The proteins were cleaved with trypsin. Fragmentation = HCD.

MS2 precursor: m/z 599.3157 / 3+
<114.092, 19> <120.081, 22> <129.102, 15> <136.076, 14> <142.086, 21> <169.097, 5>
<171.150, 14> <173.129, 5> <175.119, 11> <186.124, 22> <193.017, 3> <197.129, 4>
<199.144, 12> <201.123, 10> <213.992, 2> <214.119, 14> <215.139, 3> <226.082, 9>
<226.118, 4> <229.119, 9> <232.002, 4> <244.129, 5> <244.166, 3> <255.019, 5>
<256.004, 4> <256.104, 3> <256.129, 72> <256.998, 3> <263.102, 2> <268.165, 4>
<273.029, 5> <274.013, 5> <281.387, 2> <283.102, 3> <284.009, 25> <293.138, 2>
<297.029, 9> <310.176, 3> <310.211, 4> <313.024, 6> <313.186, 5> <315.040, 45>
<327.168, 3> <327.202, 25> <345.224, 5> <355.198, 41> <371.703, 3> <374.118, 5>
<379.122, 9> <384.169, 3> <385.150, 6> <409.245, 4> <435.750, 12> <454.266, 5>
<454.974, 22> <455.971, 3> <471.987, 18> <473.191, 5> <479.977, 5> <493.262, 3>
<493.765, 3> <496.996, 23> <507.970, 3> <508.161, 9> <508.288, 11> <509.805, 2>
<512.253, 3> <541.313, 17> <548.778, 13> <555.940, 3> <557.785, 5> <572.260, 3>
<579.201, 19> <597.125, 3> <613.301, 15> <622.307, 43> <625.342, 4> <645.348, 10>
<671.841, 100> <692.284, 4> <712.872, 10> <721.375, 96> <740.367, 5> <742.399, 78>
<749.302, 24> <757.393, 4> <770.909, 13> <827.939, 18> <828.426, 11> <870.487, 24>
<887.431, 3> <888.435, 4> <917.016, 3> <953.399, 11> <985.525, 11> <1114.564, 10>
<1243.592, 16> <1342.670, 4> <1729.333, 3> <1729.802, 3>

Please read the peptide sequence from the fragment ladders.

Precursor m/z = 599.3157, charge = 3+, neutral mass = 1794.925 Da.

From the C-terminus, the y series, with water plus one proton (19.018) as its origin:
y1 175.119: +156.101 = R
y3 345.224: +170.105 = a gap (could be A + V, or G + L/I, in either order)
y4 508.288: +163.064 = Y
y5 645.348: +137.060 = H
y6 742.399: +97.051 = P
y7 870.487: +128.088 = K
y8 985.525: +115.038 = D
y9 1114.564: +129.039 = E
y11 1342.670: +228.106 = a gap (could be D + L/I, or E + V, or M + P, in either order)
Subtract the last y ion from the whole peptide (MH+): 453.26 = a stretch of undetermined residues

The b series is read from the N-terminus and starts from a proton (1.007):
b1 142.086: +141.079 = V with the terminal +42.01
b2 256.129: +114.043 = N
b3 355.198: +99.069 = V
b4 454.266: +99.068 = V

These singly charged ions give only part of the sequence: (ac)-VNVV[228.106 Da]EDKPHY[170.105 Da]R.

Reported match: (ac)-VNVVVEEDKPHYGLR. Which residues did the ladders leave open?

The gap of 228.106 is VE, calculated 228.111.
The gap of 170.105 is GL, calculated 170.106.
Whole peptide: calculated 1794.926 Da, measured 1794.925.

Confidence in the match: very high
Ion assignments:
  671.841 y11++
  721.375 y12++
  742.399 y6
  256.129 b2
  622.307 y10++
  355.198 b3
  327.202 a3
  870.487 y7
  186.124 internal NV-CO
  142.086 b1
  114.092 a1
  613.301 y10-H2O++
  171.150 internal VV-CO
  214.119 internal NV
  136.076 Y immonium
  548.778 y9-H2O++
  770.909 y13++
  435.750 y7++
  199.144 internal VV
  985.525 y8
  508.288 y4
  175.119 y1
  1114.564 y9
  645.348 y5
  201.123 internal VE-CO
  229.119 internal VE
  313.186 internal NVV
  244.129 internal DK
  473.191 internal VEED
  454.266 b4
  557.785 y9++
  345.224 y3
  374.118 internal EED
  1342.670 y11
  493.765 y8++ M+1
  371.703 y6++
  493.262 y8++